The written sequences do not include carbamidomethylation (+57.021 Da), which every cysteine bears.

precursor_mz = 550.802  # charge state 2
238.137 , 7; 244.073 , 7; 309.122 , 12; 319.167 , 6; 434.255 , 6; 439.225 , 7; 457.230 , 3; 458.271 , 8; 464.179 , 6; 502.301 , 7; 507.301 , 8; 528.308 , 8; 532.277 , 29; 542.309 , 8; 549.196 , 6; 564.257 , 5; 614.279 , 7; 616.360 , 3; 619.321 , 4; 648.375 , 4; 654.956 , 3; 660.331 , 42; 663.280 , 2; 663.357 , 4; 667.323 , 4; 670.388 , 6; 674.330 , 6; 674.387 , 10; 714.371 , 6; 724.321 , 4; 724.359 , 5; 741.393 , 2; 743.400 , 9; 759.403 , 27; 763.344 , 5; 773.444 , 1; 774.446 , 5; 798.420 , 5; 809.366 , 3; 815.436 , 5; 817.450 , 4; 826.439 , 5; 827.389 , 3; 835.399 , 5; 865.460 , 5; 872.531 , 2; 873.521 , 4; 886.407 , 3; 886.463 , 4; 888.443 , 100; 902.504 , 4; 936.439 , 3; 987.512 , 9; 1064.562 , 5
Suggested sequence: LVEVQEEVR (prob. 99%)
Modifications: none
Chemical formula: C47H81N13O17
Monoisotopic mass: 1099.5873 Da
Intensity explained: 46%
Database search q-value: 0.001
Precursor neutral mass: 1099.589 Da
Residues whose order the peaks leave open: E6-R9
Matched peaks:
238.137 , 7 "unassigned"; 244.073 , 7 "unassigned"; 309.122 , 12 "unassigned"; 319.167 , 6 "unassigned"; 434.255 , 6 "unassigned"; 439.225 , 7 "unassigned"; 457.230 , 3 "unassigned"; 458.271 , 8 "unassigned"; 464.179 , 6 "unassigned"; 502.301 , 7 "unassigned"; 507.301 , 8 "unassigned"; 528.308 , 8 "unassigned"; 532.277 , 29 "y4"; 542.309 , 8 "unassigned"; 549.196 , 6 "unassigned"; 564.257 , 5 "unassigned"; 614.279 , 7 "unassigned"; 616.360 , 3 "unassigned"; 619.321 , 4 "unassigned"; 648.375 , 4 "unassigned"; 654.956 , 3 "unassigned"; 660.331 , 42 "y5"; 663.280 , 2 "unassigned"; 663.357 , 4 "unassigned"; 667.323 , 4 "unassigned"; 670.388 , 6 "unassigned"; 674.330 , 6 "unassigned"; 674.387 , 10 "unassigned"; 714.371 , 6 "unassigned"; 724.321 , 4 "unassigned"; 724.359 , 5 "unassigned"; 741.393 , 2 "y6-H2O"; 743.400 , 9 "unassigned"; 759.403 , 27 "y6"; 763.344 , 5 "unassigned"; 773.444 , 1 "unassigned"; 774.446 , 5 "unassigned"; 798.420 , 5 "unassigned"; 809.366 , 3 "unassigned"; 815.436 , 5 "unassigned"; 817.450 , 4 "unassigned"; 826.439 , 5 "unassigned"; 827.389 , 3 "unassigned"; 835.399 , 5 "unassigned"; 865.460 , 5 "unassigned"; 872.531 , 2 "unassigned"; 873.521 , 4 "unassigned"; 886.407 , 3 "unassigned"; 886.463 , 4 "unassigned"; 888.443 , 100 "y7"; 902.504 , 4 "unassigned"; 936.439 , 3 "unassigned"; 987.512 , 9 "y8"; 1064.562 , 5 "unassigned"

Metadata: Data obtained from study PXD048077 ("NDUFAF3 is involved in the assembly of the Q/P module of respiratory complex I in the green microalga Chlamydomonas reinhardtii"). Species: Chlamydomonas reinhardtii. The sample: material: purified mitochondria; extract: immunoprecipitation eluate. Proteins were cut into peptides with trypsin. Acquisition was done on Q Exactive.